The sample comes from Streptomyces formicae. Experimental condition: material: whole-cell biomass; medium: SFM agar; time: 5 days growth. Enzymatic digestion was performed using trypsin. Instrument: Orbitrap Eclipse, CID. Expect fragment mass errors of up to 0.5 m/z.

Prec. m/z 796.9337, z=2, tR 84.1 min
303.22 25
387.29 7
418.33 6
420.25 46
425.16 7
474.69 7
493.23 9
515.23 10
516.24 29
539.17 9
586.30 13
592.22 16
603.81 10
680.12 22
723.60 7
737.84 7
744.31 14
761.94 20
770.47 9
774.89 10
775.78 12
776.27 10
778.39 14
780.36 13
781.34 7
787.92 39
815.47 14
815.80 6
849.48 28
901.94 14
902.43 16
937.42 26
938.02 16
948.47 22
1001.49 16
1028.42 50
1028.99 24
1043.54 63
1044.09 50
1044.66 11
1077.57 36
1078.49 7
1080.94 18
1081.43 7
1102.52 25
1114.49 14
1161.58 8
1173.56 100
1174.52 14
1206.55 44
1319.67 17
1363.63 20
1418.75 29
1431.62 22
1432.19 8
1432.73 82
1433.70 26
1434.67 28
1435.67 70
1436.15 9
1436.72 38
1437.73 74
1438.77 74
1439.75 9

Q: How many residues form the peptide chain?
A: 11 residues.

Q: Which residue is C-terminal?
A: R, arginine.

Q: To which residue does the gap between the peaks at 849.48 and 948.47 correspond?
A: The residue mass of valine (V) is 99.07, which matches the gap of 98.99.

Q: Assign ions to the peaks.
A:
387.29 → y3+
516.24 → y4+
744.31 → y6+
815.47 → y7+
1001.49 → y8+
1102.52 → y9+
1173.56 → y10+
420.25 → b1+
592.22 → b3+
778.39 → b4+
849.48 → b5+
948.47 → b6+
1077.57 → b7+
1206.55 → b8+
1319.67 → b9+
1418.75 → b10+
787.92 → precursor-H2O++
1078.49 → b7+ M+1
1174.52 → y10+ M+1

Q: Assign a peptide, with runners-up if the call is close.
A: (+304.21)-DATWAVEEIVR
Estimated probability: 99%
Other possibilities: n/a

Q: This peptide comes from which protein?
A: AB hydrolase-1 domain-containing protein (KY5_5029c, A0A291QEV7), residues 73 to 83.

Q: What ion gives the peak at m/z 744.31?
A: The signal at m/z 744.31 is annotated y6+: the last 6 residues (VEEIVR), charge 1+.

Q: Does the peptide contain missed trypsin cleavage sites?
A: No, none.